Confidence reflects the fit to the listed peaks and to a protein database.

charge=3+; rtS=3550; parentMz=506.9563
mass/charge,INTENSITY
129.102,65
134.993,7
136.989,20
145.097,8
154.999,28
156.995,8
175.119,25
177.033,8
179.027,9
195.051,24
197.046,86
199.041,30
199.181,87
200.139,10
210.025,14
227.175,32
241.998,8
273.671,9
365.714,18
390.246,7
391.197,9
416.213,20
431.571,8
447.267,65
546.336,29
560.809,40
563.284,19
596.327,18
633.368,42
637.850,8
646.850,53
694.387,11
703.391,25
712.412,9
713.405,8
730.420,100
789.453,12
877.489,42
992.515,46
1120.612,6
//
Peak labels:
* 175.119 = y1 +R
* 390.246 = y3 +SK
* 447.267 = y4 +G
* 546.336 = y5 +V
* 273.671 = y5²⁺
* 633.368 = y6 +S
* 730.420 = y7 +P
* 365.714 = y7²⁺
* 877.489 = y8 +F
* 992.515 = y9 +D
* 1120.612 = y10 +K
* 560.809 = y10²⁺
* 596.327 = y11²⁺ +A
* 646.850 = y12²⁺ +T
* 431.571 = y12³⁺
* 703.391 = y13²⁺ +L
* 227.175 = b2 +IL
* 789.453 = b7
* 712.412 = y7-H2O
* 637.850 = y12-H2O²⁺
* 694.387 = y13-H2O²⁺
* 199.181 = a2
* 200.139 = int. AK
* 391.197 = int. KDF
* 416.213 = int. TAKD
ID: ILTAKDFPSVGSKR
Confidence: 0.70
Next best: LLTAKDFPSVGSKR (0.25)
The I/L forms fit the peaks equally well.
Observed mass: 1517.847 Da

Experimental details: Sample organism: Arabidopsis thaliana. Enzymatic digestion was performed using trypsin. The instrument was Q Exactive Plus.